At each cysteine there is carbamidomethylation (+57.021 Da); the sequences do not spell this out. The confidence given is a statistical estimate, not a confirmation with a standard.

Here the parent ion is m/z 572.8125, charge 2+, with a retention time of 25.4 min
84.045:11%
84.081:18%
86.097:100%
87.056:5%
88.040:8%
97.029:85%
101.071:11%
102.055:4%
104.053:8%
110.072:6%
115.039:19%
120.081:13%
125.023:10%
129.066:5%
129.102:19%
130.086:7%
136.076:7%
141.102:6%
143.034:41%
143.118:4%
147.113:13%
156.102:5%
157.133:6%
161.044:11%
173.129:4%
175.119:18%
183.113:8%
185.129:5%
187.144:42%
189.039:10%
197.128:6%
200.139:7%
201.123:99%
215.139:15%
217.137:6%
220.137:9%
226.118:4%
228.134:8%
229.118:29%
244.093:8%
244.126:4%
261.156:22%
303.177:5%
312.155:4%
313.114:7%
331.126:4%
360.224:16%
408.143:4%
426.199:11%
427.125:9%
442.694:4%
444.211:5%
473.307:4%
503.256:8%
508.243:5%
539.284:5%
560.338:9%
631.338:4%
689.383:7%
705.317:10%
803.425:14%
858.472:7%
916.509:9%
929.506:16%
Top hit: DILNESIVNK
How sure: very high
Mods: none
Formula: C49H85N13O18
Monoisotopic mass: 1143.6136 Da
Precursor error: -2.7 ppm
Backbone bonds with an ion: 8 of 9
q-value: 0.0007
Organism: Plasmodium falciparum
Observed mass: 1143.610 Da
Stretches of unproven order: D1-I2
Assigned peaks: 84.045 [imm. E-H2O], 84.081 [imm. K-NH3], 86.097 [imm. L/I], 87.056 [imm. N], 88.040 [a1], 102.055 [imm. E], 129.102 [y1-H2O], 130.086 [y1-NH3], 147.113 [y1], 201.123 [a2], 229.118 [b2], 244.126 [y2-NH3], 261.156 [y2], 313.114 [int. NES-H2O], 331.126 [int. NES], 360.224 [y3], 444.211 [int. LNES], 473.307 [y4], 560.338 [y5], 689.383 [y6], 803.425 [y7], 916.509 [y8]

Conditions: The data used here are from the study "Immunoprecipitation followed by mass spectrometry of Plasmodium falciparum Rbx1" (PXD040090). The origin of the sample is Plasmodium falciparum 3D7. Recorded for this sample: genotype: episomal PfRbx1-myc expression; treatment: Myc-Trap immunoprecipitation; extract: anti-Myc immunoprecipitate eluate. Cleavage enzyme: trypsin. Instrument: Q Exactive HF; fragmentation: HCD.